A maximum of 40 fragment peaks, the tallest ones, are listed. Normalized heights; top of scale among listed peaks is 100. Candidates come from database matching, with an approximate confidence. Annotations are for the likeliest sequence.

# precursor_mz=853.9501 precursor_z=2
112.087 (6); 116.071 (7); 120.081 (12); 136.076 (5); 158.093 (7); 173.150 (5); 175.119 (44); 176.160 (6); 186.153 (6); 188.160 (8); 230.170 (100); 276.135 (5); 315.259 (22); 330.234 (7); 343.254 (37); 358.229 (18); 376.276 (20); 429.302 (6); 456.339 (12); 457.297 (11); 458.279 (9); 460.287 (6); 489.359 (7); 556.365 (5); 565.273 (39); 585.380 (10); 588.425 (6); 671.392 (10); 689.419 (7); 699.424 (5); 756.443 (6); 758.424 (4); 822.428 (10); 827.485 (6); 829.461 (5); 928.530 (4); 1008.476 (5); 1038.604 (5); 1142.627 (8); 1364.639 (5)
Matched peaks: 112.087 imm(R-NH3); 120.081 imm(F); 158.093 y1-NH3; 175.119 y1; 230.170 cleaved tag; 276.135 FQ internal; 315.259 a1; 343.254 b1; 456.339 b2; 565.273 y4; 585.380 b3; 699.424 b4; 756.443 b5; 827.485 b6; 928.530 b7; 1008.476 y9; 1142.627 b9; 1364.639 y12
ID: [+229.1629]-LLENGATVDFQDR
How sure: high
Runners-up: none in contention
Modified residues: a TMT 6/10/11-plex tag on the N-terminus
Formula: C71[13C]4H120N19[15N]O25
Calculated mass: 1705.8838 Da
Explained intensity: 66%
Cleavages seen: 9 of 12
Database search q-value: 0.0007
Protein match: Ankyrin repeat domain-containing protein 2 (Ankrd2, Q9WV06)
Residues: 169-181
Taxon: Mus musculus
Order not shown by the fragments: V8-D9, F10-D12

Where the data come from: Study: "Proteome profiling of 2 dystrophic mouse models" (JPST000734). The sample is from Mus musculus. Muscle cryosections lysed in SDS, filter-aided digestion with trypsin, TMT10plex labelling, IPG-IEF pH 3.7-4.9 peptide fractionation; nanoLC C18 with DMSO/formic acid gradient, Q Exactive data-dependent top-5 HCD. Sample conditions: strain: C57BL/6 background; material: tibialis anterior muscle; health: mixed: healthy and Duchenne muscular dystrophy models; time: 80 weeks of age; multiplexed genotypes: wild type, mdx, mdx52 (3 mice each); fraction: IEF fraction 17. Proteolysis was carried out with trypsin. Which instrument and fragmentation? Q Exactive and HCD.